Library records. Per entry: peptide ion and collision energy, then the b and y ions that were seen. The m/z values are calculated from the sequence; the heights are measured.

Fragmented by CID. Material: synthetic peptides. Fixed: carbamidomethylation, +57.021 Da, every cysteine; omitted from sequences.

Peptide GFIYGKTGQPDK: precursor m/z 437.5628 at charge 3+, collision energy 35
	{147.11, 2} = y1+
	{205.10, 131} = b2+
	{244.13, 1} = y4++
	{262.14, 1} = y2+
	{318.18, 131} = b3+
	{323.16, 7} = y6++
	{333.68, 2} = b6++
	{359.19, 18} = y3+
	{384.21, 3} = b7++
	{387.21, 5} = y7++
	{412.72, 3} = b8++
	{415.72, 238} = y8++
	{476.75, 7} = b9++
	{481.24, 34} = b4+
	{487.25, 2} = y4+
	{497.25, 604} = y9++
	{538.27, 3} = b5+
	{553.80, 1000} = y10++
	{582.79, 3} = b11++
	{645.32, 3} = y6+
	{666.36, 1} = b6+
	{767.41, 1} = b7+
	{773.42, 1} = y7+
	{824.43, 1} = b8+
	{830.44, 1} = y8+
	{952.49, 1} = b9+

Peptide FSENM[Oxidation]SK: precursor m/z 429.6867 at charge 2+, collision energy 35
	{147.11, 126} = y1+
	{234.14, 65} = y2+
	{235.11, 355} = b2+
	{248.12, 9} = y4++
	{312.64, 39} = y5++
	{356.15, 97} = y6++
	{364.15, 91} = b3+
	{381.18, 85} = y3+
	{478.19, 17} = b4+
	{495.22, 170} = y4+
	{624.27, 1000} = y5+
	{625.23, 267} = b5+
	{711.30, 646} = y6+
	{712.26, 304} = b6+

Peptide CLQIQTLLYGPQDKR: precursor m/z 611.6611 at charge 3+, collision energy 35
	{175.12, 4} = y1+
	{273.65, 3} = y4++
	{274.12, 75} = b2+
	{303.21, 100} = y2+
	{322.18, 13} = y5++
	{350.69, 15} = y6++
	{402.18, 79} = b3+
	{418.24, 3} = y3+
	{432.22, 28} = y7++
	{488.76, 28} = y8++
	{515.26, 43} = b4+
	{545.31, 15} = y9++
	{546.30, 5} = y4+
	{595.83, 94} = y10++
	{643.32, 34} = b5+
	{643.35, 34} = y5+
	{659.86, 200} = y11++
	{700.37, 45} = y6+
	{716.40, 399} = y12++
	{744.37, 7} = b6+
	{780.43, 1000} = y13++
	{829.93, 1} = b14++
	{836.97, 51} = y14++
	{857.45, 14} = b7+
	{863.44, 38} = y7+
	{970.54, 17} = b8+
	{976.52, 15} = y8+
	{1089.61, 1} = y9+
	{1133.60, 11} = b9+
	{1190.62, 5} = b10+
	{1190.65, 5} = y10+
	{1318.71, 1} = y11+
	{1530.76, 1} = b13+

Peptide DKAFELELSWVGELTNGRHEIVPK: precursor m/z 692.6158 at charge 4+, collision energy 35
	{241.48, 7} = y6+++
	{244.13, 32} = b2+
	{244.17, 32} = y2+
	{293.18, 2} = y5++
	{293.51, 2} = y7+++
	{296.14, 4} = b5++
	{312.52, 6} = y8+++
	{315.17, 9} = b3+
	{343.23, 11} = y3+
	{350.53, 2} = y9+++
	{384.22, 5} = y10+++
	{417.21, 14} = b7++
	{456.32, 12} = y4+
	{462.23, 13} = b4+
	{464.92, 11} = y12+++
	{468.27, 11} = y8++
	{473.75, 14} = b8++
	{517.26, 81} = b9++
	{525.30, 21} = y9++
	{575.82, 38} = y10++
	{578.98, 99} = y15+++
	{585.36, 16} = y5+
	{591.28, 34} = b5+
	{610.30, 64} = b10++
	{632.36, 79} = y11++
	{645.69, 75} = y17+++
	{659.84, 68} = b11++
	{696.88, 12} = y12++
	{704.36, 46} = b6+
	{722.42, 13} = y6+
	{725.39, 1000} = y13++
	{726.40, 256} = y19+++
	{728.37, 23} = b19+++
	{752.87, 30} = b13++
	{769.41, 48} = y20+++
	{771.38, 24} = b20+++
	{774.93, 369} = y14++
	{809.08, 42} = b21+++
	{809.41, 36} = b14++
	{818.43, 44} = y21+++
	{833.40, 112} = b7+
	{842.10, 224} = b22+++
	{842.11, 224} = y22+++
	{859.94, 22} = b15++
	{867.97, 132} = y15++
	{874.45, 40} = b23+++
	{878.52, 13} = y7+
	{884.81, 13} = y23+++
	{911.48, 188} = y16++
	{916.96, 111} = b16++
	{935.54, 10} = y8+
	{945.47, 19} = b17++
	{946.49, 83} = b8+
	{968.03, 63} = y17++
	{1023.52, 8} = b18++
	{1032.55, 20} = y18++
	{1033.52, 58} = b9+
	{1049.59, 8} = y9+
	{1150.63, 7} = y10+
	{1153.61, 8} = y20++
	{1156.57, 6} = b20++
	{1213.11, 1} = b21++
	{1219.60, 37} = b10+
	{1262.65, 2} = b22++
	{1262.66, 2} = y22++
	{1263.72, 1} = y11+
	{1318.67, 2} = b11+
	{1326.71, 1} = y23++
	{1375.69, 1} = b12+
	{1392.76, 1} = y12+
	{1504.73, 1} = b13+

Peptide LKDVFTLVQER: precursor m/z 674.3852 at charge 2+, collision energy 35
	{242.19, 135} = b2+
	{302.18, 1} = b5++
	{304.16, 45} = y2+
	{357.21, 134} = b3+
	{373.21, 9} = y6++
	{409.24, 3} = b7++
	{432.22, 261} = y3+
	{456.28, 211} = b4+
	{496.28, 4} = y8++
	{531.29, 380} = y4+
	{553.80, 2} = y9++
	{587.33, 17} = b10++
	{603.35, 207} = b5+
	{617.84, 280} = y10++
	{644.37, 280} = y5+
	{704.40, 102} = b6+
	{745.42, 621} = y6+
	{817.48, 193} = b7+
	{892.49, 1000} = y7+
	{916.55, 190} = b8+
	{991.56, 306} = y8+
	{1044.61, 45} = b9+
	{1106.58, 937} = y9+
	{1173.65, 47} = b10+
	{1234.68, 1} = y10+

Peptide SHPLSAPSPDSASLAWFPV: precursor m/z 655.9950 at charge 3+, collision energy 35
	{215.14, 117} = y2+
	{218.12, 1} = b4++
	{225.10, 3} = b2+
	{297.16, 5} = b6++
	{322.15, 1} = b3+
	{362.21, 42} = y3+
	{389.20, 8} = b8++
	{435.24, 1} = b4+
	{495.24, 7} = b10++
	{522.27, 5} = b5+
	{538.75, 13} = b11++
	{548.29, 22} = y4+
	{574.27, 60} = b12++
	{593.30, 13} = b6+
	{617.79, 35} = b13++
	{619.32, 53} = y5+
	{674.33, 33} = b14++
	{690.36, 5} = b7+
	{709.85, 45} = b15++
	{732.41, 12} = y6+
	{777.39, 22} = b8+
	{802.89, 139} = b16++
	{819.44, 22} = y7+
	{874.44, 4} = b9+
	{876.42, 1000} = b17++
	{890.48, 2} = y8+
	{924.95, 11} = b18++
	{977.51, 3} = y9+
	{989.47, 2} = b10+
	{1147.54, 2} = b12+
	{1189.59, 4} = y11+
	{1418.69, 1} = b15+

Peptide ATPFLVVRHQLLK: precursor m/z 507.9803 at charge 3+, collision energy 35
	{147.11, 3} = y1+
	{173.09, 70} = b2+
	{187.14, 3} = y3++
	{251.17, 1} = y4++
	{260.20, 7} = y2+
	{270.14, 2} = b3+
	{373.28, 6} = y3+
	{397.75, 4} = y6++
	{417.21, 5} = b4+
	{442.77, 12} = b8++
	{447.29, 9} = y7++
	{511.30, 1} = b9++
	{530.30, 5} = b5+
	{553.36, 28} = y9++
	{575.33, 9} = b10++
	{626.90, 27} = y10++
	{629.37, 19} = b6+
	{631.87, 8} = b11++
	{638.40, 11} = y5+
	{675.42, 1000} = y11++
	{688.41, 29} = b12++
	{725.95, 5} = y12++
	{728.43, 2} = b7+
	{794.50, 1} = y6+
	{884.54, 2} = b8+
	{992.64, 1} = y8+
	{1149.65, 1} = b10+

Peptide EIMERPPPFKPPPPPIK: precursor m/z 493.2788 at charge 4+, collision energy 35
	{147.11, 9} = y1+
	{179.13, 1} = y3++
	{227.65, 23} = y4++
	{243.13, 48} = b2+
	{260.20, 10} = y2+
	{276.18, 19} = y5++
	{324.71, 23} = y6++
	{330.16, 10} = b5++
	{340.88, 6} = y9+++
	{357.25, 315} = y3+
	{373.23, 477} = y10+++
	{373.23, 477} = y7++
	{374.17, 206} = b3+
	{405.58, 158} = y11+++
	{409.22, 17} = b10+++
	{427.22, 19} = b7++
	{437.28, 30} = y8++
	{437.93, 1000} = y12+++
	{441.57, 19} = b11+++
	{454.30, 343} = y4+
	{473.92, 62} = b12+++
	{503.22, 12} = b4+
	{506.27, 14} = b13+++
	{510.82, 58} = y9++
	{538.62, 10} = b14+++
	{549.28, 13} = b9++
	{551.36, 68} = y5+
	{559.34, 554} = y10++
	{570.97, 111} = b15+++
	{607.87, 470} = y11++
	{608.67, 101} = b16+++
	{613.32, 72} = b10++
	{614.36, 45} = y16+++
	{648.41, 69} = y6+
	{656.39, 386} = y12++
	{659.32, 23} = b5+
	{661.85, 72} = b11++
	{710.38, 6} = b12++
	{734.45, 5} = y13++
	{745.46, 146} = y7+
	{756.37, 4} = b6+
	{798.97, 5} = y14++
	{853.42, 8} = b7+
	{873.56, 3} = y8+
	{950.48, 1} = b8+
	{1020.62, 1} = y9+

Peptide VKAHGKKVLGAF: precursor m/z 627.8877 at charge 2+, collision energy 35
	{228.17, 80} = b2+
	{237.12, 26} = y2+
	{294.14, 25} = y3+
	{299.21, 41} = b3+
	{311.20, 2} = b6++
	{375.24, 5} = b7++
	{407.23, 43} = y4+
	{410.26, 10} = y8++
	{424.78, 15} = b8++
	{436.27, 110} = b4+
	{478.79, 117} = y9++
	{481.32, 324} = b9++
	{493.29, 21} = b5+
	{506.30, 17} = y5+
	{509.83, 176} = b10++
	{514.31, 515} = y10++
	{545.35, 1000} = b11++
	{578.35, 104} = y11++
	{621.38, 37} = b6+
	{634.39, 39} = y6+
	{749.48, 66} = b7+
	{762.49, 61} = y7+
	{819.51, 291} = y8+
	{848.55, 119} = b8+
	{956.57, 196} = y9+
	{961.63, 107} = b9+
	{1018.65, 22} = b10+
	{1027.60, 188} = y10+
	{1089.69, 8} = b11+
	{1155.70, 2} = y11+

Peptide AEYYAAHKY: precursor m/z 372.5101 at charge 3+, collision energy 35
	{182.08, 6} = y1+
	{201.09, 133} = b2+
	{224.12, 2} = y3++
	{259.64, 3} = y4++
	{295.16, 5} = y5++
	{310.18, 7} = y2+
	{364.15, 7} = b3+
	{376.69, 2} = y6++
	{403.68, 1} = b7++
	{447.24, 8} = y3+
	{458.22, 1000} = y7++
	{518.27, 10} = y4+
	{522.74, 68} = y8++
	{527.21, 2} = b4+
	{589.31, 25} = y5+
	{598.25, 4} = b5+
	{669.29, 1} = b6+
	{752.37, 5} = y6+

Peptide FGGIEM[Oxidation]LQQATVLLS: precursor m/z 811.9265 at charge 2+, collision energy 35
	{262.12, 5} = b3+
	{332.22, 254} = y3+
	{375.20, 41} = b4+
	{431.29, 61} = y4+
	{504.25, 72} = b5+
	{532.33, 95} = y5+
	{603.37, 75} = y6+
	{651.28, 121} = b6+
	{731.43, 314} = y7+
	{764.36, 147} = b7+
	{859.49, 70} = y8+
	{892.42, 176} = b8+
	{972.57, 31} = y9+
	{1020.48, 122} = b9+
	{1091.52, 128} = b10+
	{1119.61, 60} = y10+
	{1192.57, 131} = b11+
	{1248.65, 32} = y11+
	{1291.64, 1000} = b12+
	{1361.73, 14} = y12+
	{1404.72, 201} = b13+
	{1418.76, 12} = y13+

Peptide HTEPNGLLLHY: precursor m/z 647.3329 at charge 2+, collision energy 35
	{239.11, 193} = b2+
	{319.14, 382} = y2+
	{358.21, 2} = y6++
	{368.16, 110} = b3+
	{375.18, 8} = b7++
	{415.23, 3} = y7++
	{432.22, 171} = y3+
	{463.76, 65} = y8++
	{465.21, 9} = b4+
	{488.27, 20} = b9++
	{528.28, 1} = y9++
	{545.31, 101} = y4+
	{556.80, 1000} = b10++
	{578.80, 10} = y10++
	{579.25, 30} = b5+
	{636.27, 17} = b6+
	{658.39, 19} = y5+
	{715.41, 58} = y6+
	{749.36, 87} = b7+
	{829.46, 21} = y7+
	{862.44, 192} = b8+
	{926.51, 462} = y8+
	{975.53, 643} = b9+
	{1055.55, 231} = y9+
	{1112.58, 14} = b10+
	{1156.60, 162} = y10+

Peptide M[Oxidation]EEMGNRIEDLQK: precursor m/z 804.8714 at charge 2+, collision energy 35
	{275.17, 110} = y2+
	{277.09, 74} = b2+
	{373.21, 18} = y6++
	{388.26, 734} = y3+
	{406.13, 136} = b3+
	{451.26, 6} = y7++
	{489.21, 37} = b8++
	{503.28, 335} = y4+
	{508.28, 21} = y8++
	{536.79, 24} = y9++
	{537.17, 73} = b4+
	{553.73, 39} = b9++
	{594.19, 103} = b5+
	{602.31, 283} = y10++
	{611.25, 331} = b10++
	{632.33, 184} = y5+
	{666.83, 577} = y11++
	{667.79, 296} = b11++
	{708.23, 56} = b6+
	{731.35, 220} = y12++
	{731.82, 220} = b12++
	{745.41, 100} = y6+
	{864.33, 74} = b7+
	{901.51, 43} = y7+
	{977.42, 143} = b8+
	{1015.55, 60} = y8+
	{1072.57, 127} = y9+
	{1106.46, 380} = b9+
	{1203.61, 113} = y10+
	{1221.49, 1000} = b10+
	{1332.66, 56} = y11+
	{1334.57, 329} = b11+
	{1462.63, 220} = b12+